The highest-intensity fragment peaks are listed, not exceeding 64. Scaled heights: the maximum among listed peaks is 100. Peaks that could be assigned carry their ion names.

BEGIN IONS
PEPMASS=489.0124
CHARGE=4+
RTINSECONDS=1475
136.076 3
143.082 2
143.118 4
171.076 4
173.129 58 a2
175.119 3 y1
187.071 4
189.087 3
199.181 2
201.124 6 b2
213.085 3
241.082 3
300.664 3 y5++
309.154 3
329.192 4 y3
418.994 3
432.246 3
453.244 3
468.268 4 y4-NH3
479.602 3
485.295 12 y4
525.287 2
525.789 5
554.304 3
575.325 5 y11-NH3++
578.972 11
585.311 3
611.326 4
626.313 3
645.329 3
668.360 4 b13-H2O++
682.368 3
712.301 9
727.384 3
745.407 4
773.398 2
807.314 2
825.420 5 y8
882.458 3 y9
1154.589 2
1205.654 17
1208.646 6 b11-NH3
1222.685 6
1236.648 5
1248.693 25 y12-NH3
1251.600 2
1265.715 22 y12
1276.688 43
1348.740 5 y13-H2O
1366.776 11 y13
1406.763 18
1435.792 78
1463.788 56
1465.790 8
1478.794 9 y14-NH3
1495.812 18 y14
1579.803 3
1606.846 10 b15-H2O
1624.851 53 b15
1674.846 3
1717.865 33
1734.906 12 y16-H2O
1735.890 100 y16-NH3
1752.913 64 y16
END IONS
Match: SLQEETVRKGPAGDRGPR, probability 0.99
Modified residues: none; Monoisotopic mass: 1952.0188 Da; Error: +0.9 ppm; Matched intensity: 54%; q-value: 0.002; Protein's organism: Homo sapiens; Measured neutral mass: 1952.020 Da

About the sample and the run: Source organism: Homo sapiens. Sample conditions: material: tooth enamel (archaeological remains). Data were acquired on peptides that had not been treated with a protease. The instrument was Q Exactive.